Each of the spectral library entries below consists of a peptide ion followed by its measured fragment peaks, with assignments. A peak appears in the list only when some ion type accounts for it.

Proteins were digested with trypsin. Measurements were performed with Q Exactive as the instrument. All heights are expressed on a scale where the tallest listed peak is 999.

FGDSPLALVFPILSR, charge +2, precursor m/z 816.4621
944.593:999 "y8",
1015.631:940 "y9",
1225.767:856 "y11",
831.509:809 "y7",
732.441:754 "y6",
585.373:412 "y5",
1128.716:286 "y10",
120.081:244 "immonium F",
282.181:141 "int. PLA",
183.149:126 "int. PL-CO",
211.144:106 "int. PL",
205.097:84 "b2",
407.156:78 "b4",
175.119:69 "y1",
320.125:58 "b3",
1312.806:55 "y12",
568.345:53 "y5-NH3",
783.401:37 "b8-H2O",
375.237:33 "y3",
395.266:31 "int. PLAL",
358.211:31 "y3-NH3",
369.213:31 "int. SPLA",
670.319:30 "b7-H2O",
298.176:28 "int. SPL",
494.334:28 "int. PLALV",
715.417:27 "y6-NH3",
177.103:27 "a2",
203.066:25 "int. DS",
185.092:25 "int. SP",
185.129:24 "int. LA",
175.072:24 "int. DS-CO",
262.152:23 "y2",
260.088:22 "int. GDS",
599.285:22 "b6-H2O",
245.129:21 "int. FP",
486.197:19 "b5-H2O"
Probability correct: 99%

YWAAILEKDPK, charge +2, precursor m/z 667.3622
244.166:999 "y2",
984.573:694 "y9",
322.155:550 "a2",
136.076:518 "immonium Y",
350.150:443 "b2",
421.187:360 "b3",
129.103:340 "y1-H2O",
913.538:325 "y8",
729.413:252 "y6",
486.256:251 "int. LEKD",
492.225:226 "b4",
147.113:220 "y1",
1090.556:220 "b9",
373.172:206 "int. EKD",
159.092:160 "immonium W",
226.155:150 "y2-H2O",
842.500:149 "y7",
605.306:126 "b5",
256.166:114 "int. AAI",
329.161:102 "int. WAA",
130.086:67 "y1-NH3",
487.290:65 "y4",
616.331:56 "y5",
369.250:53 "int. AAIL",
1072.551:50 "b9-H2O",
185.129:47 "int. AI"
Probability correct: 99%

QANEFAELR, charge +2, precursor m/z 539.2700
878.438:999 "y7",
635.353:937 "y5",
86.097:889 "immonium L/I",
488.283:834 "y4",
288.203:700 "y2",
764.393:362 "y6",
175.119:348 "y1",
297.120:346 "b3-NH3",
182.093:278 "b2-H2O",
949.474:260 "y8",
746.382:256 "y6-H2O",
417.246:254 "y3",
84.045:202 "immonium E-H2O",
87.056:198 "immonium N",
172.108:190 "a2",
244.093:175 "int. NE",
183.077:169 "b2-NH3",
101.071:155 "a1",
426.161:129 "b4-NH3",
120.081:115 "immonium F",
772.325:114 "b7-H2O",
200.103:114 "b2",
226.082:110 "int. NE-H2O",
158.092:100 "y1-NH3",
271.177:94 "y2-NH3",
296.136:79 "b3-H2O",
425.179:78 "b4-H2O"
Probability correct: 99%